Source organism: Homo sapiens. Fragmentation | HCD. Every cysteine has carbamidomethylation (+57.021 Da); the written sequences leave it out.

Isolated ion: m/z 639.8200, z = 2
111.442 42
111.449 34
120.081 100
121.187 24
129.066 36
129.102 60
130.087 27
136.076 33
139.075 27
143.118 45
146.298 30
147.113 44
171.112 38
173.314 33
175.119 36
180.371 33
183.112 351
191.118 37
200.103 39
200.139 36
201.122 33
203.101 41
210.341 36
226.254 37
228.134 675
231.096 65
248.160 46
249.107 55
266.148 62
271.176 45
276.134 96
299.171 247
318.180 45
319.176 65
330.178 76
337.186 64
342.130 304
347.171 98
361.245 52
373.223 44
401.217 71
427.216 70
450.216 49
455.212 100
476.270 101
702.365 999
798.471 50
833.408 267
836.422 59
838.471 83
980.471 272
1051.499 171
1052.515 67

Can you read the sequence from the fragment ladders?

The neutral mass is 1277.625 Da for the 2+ precursor at m/z 639.8200.

From a start of water plus a proton (19.018), the y ions read from the C-terminal end:
y1 147.113: +128.095 = K
y2 248.160: +101.047 = T
y3 361.245: +113.085 = L/I
y4 476.270: +115.025 = D
y6 702.365: +226.095 = a mass that would fit E + P
y7 833.408: +131.043 = M
y8 980.471: +147.063 = F
y9 1051.499: +71.028 = A
Delta (MH+ - last y): 227.13 = a mass that would fit A + R, or L/I + N, or Q + V

The b ions, taken from the N-terminus, build up from a proton (1.007):
b? 129.066: +128.059 = a mass that would fit Q, or A + G
b? 228.134: +99.068 = V
b? 299.171: +71.037 = A

What the steps support is <gap 128.059>VAFM<gap 226.095>DLTK; they leave the rest open. Leu and Ile weigh the same, so both are written L.

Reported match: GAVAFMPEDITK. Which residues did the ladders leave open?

- GA: calculated 128.059, observed 128.059
- PE: calculated 226.095, observed 226.095
Total: 1277.633 Da calculated, 1277.625 Da from the precursor.

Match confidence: very strong
Fragment annotation: F immonium 120.08 | b2 129.07 | y1-H2O 129.10 | y1-NH3 130.09 | internal AV-CO 143.12 | y1 147.11 | internal AV 171.11 | a3 200.14 | b3 228.13 | y2 248.16 | a4 271.18 | b4 299.17 | internal VAF 318.18 | internal PED 342.13 | y3 361.25 | internal PEDI 455.21 | y4 476.27 | y6 702.37 | y7 833.41 | y8 980.47 | y9 1051.50